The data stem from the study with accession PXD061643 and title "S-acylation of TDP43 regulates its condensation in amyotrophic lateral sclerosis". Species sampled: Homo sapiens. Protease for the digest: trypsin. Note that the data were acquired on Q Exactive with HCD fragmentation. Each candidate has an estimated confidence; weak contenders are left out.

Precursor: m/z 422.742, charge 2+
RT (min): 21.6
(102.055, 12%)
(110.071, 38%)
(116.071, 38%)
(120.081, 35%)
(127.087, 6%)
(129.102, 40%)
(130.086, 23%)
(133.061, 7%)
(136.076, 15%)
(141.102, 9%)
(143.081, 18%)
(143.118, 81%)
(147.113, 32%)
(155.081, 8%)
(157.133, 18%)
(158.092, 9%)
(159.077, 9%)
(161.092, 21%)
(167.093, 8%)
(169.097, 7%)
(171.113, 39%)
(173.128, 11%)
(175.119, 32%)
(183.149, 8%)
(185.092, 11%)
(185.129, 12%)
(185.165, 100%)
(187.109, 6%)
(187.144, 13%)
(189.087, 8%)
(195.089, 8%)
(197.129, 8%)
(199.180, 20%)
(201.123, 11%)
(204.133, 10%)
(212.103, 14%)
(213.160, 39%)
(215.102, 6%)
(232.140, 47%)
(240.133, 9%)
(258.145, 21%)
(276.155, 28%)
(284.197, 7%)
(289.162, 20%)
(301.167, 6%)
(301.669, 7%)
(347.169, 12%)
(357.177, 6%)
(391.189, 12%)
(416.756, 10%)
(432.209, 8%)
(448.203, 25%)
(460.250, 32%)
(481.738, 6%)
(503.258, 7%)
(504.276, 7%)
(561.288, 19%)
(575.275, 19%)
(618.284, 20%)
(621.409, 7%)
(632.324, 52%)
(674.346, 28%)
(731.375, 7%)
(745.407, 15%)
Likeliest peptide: VLAIGDEK
Confidence: 99%
Elemental formula: C37H65N9O13; Calculated mass: 843.4702 Da; Cleavages seen: 6 of 7; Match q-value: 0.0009; Taxon: Homo sapiens; Observed mass: 843.469 Da; Stretches of unproven order: G5-D6
Fragment assignments: immonium E 102.055; y1-H2O 129.102; y1-NH3 130.086; y1 147.113; a2 185.165; b2 213.160; y2-H2O 258.145; y2 276.155; b3 284.197; AIGD internal 357.177; y4 448.203; y5 561.288; y6 632.324; y7 745.407